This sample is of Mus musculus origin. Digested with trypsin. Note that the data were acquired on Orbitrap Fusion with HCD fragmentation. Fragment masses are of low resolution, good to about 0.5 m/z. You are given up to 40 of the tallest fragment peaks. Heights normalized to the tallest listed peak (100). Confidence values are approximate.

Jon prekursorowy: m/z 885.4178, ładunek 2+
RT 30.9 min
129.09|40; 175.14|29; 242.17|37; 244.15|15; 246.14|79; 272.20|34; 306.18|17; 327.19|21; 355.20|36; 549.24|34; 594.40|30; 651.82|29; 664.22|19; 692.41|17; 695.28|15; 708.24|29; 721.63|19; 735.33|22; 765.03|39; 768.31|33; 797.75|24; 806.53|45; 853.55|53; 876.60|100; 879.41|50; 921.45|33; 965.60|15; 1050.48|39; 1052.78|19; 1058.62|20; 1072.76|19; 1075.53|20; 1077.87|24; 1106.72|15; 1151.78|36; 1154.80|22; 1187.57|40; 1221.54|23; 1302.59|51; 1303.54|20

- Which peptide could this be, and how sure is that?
  AGLLLDHEDAADTSDAR
Chance of being right: 99%

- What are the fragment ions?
  175.14 y1+ | 246.14 y2+ | 549.24 y5+ | 664.22 y6+ | 735.33 y7+ | 806.53 y8+ | 921.45 y9+ | 1050.48 y10+ | 1187.57 y11+ | 594.40 y11++ | 1302.59 y12+ | 651.82 y12++ | 708.24 y13++ | 765.03 y14++ | 129.09 b2+ | 242.17 b3+ | 355.20 b4+ | 1106.72 b11+ | 1221.54 b12+ | 327.19 a4+ | 692.41 a7+ | 876.60 prec-H2O++ | 1303.54 y12+ 13C